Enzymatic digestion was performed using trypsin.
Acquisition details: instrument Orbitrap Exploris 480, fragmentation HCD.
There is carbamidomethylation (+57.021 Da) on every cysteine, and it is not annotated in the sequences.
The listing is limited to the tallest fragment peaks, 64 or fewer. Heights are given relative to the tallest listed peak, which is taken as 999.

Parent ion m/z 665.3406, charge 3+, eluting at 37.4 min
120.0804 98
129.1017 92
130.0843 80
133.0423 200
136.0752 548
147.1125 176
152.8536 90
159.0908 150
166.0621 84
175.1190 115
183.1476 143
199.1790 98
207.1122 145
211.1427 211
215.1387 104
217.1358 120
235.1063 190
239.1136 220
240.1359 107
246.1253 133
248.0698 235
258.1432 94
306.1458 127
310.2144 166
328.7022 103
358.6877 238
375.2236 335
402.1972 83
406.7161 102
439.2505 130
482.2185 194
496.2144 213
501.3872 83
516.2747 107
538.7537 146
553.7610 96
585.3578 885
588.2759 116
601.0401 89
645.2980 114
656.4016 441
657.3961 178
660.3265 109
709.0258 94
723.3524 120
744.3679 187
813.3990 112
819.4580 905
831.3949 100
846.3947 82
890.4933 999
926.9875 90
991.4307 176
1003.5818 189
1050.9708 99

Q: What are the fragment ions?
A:
147.11	y1
375.22	y3
585.36	y5
656.40	y6
328.70	y6++
819.46	y7
890.49	y8
1003.58	y9
239.11	b2
645.30	b5
744.37	b6
831.39	b7
991.43	b8
496.21	b8++
588.28	b10++
129.10	y1-H2O
130.08	y1-NH3
258.14	y2-H2O
813.40	b7-H2O
183.15	internal PI-CO
207.11	internal AY-CO
211.14	internal PI
235.11	internal AY
248.07	internal SC
306.15	internal AYA
310.21	internal PIV
133.04	Imm-C(cam)
136.08	Imm-Y

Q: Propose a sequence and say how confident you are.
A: THKDYVSCLAYAPIVEK
Chance of being right: 99%